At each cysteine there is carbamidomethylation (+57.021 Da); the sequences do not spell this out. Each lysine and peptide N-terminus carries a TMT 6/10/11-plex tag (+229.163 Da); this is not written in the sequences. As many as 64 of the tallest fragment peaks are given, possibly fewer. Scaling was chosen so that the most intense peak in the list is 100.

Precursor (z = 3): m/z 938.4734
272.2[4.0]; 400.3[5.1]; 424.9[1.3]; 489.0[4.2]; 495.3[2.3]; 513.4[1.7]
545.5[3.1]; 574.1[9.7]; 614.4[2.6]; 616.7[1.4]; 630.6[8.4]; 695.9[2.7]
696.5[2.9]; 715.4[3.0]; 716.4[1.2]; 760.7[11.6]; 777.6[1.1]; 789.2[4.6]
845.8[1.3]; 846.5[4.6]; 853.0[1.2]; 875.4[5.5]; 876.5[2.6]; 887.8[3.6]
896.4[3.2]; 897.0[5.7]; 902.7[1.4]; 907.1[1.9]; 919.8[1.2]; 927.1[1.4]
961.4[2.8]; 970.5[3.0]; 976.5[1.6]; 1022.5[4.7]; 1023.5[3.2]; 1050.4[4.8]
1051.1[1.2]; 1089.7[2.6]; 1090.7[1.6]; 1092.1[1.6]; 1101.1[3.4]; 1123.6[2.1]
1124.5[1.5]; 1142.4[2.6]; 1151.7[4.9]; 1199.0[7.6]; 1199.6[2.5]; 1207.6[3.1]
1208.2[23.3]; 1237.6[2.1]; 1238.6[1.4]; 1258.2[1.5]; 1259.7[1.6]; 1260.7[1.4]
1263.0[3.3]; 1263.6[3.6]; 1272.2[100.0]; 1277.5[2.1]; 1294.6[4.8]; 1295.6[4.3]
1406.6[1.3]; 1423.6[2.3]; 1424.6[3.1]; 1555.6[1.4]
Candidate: HQPANAQIGLMEGNTFCTTLQPR - very strong
Elemental formula: C117[13C]4H194N35[15N]O37S2; Bond coverage: 15 of 22; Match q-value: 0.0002; Stretches of unproven order: H1-Q7, P22-R23
Assignments: 272.2 -> y2 +PR; 400.3 -> y3 +Q; 513.4 -> y4 +L; 614.4 -> y5 +T; 715.4 -> y6 +T; 875.4 -> y7 +C; 1022.5 -> y8 +F; 1123.6 -> y9 +T; 1237.6 -> y10 +N; 1294.6 -> y11 +G; 1423.6 -> y12 +E; 976.5 -> b7; 489.0 -> b7++; 1089.7 -> b8 +I; 545.5 -> b8++; 574.1 -> b9++ +G; 1259.7 -> b10 +L; 630.6 -> b10++; 695.9 -> b11++ +M; 760.7 -> b12++ +E; 896.4 -> b15++ +GNT; 1207.6 -> b20++; 716.4 -> y6 13C; 876.5 -> y7 13C; 1023.5 -> y8 13C; 1090.7 -> b8 13C; 1124.5 -> y9 13C; 1238.6 -> y10 13C; 1260.7 -> b10 13C; 1295.6 -> y11 13C

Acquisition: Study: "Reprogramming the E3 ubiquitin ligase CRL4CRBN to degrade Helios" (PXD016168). The sample was obtained from Homo sapiens. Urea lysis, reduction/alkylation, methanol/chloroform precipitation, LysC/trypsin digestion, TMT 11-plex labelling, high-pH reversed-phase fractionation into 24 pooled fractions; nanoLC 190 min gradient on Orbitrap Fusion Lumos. Recorded for this sample: run type: fraction series; strain: Jurkat; material: cells; health: T-cell acute lymphoblastic leukemia cell line; time: 4 hours; tmt channels: vehicle (DMSO) x3, ALV1 1 µM, ALV2 1 µM; fraction: 5. Peptides were generated by digestion with trypsin. Instrument: Orbitrap Fusion Lumos; fragmentation: CID. Low-resolution MS/MS; allow 0.5 m/z on fragment masses.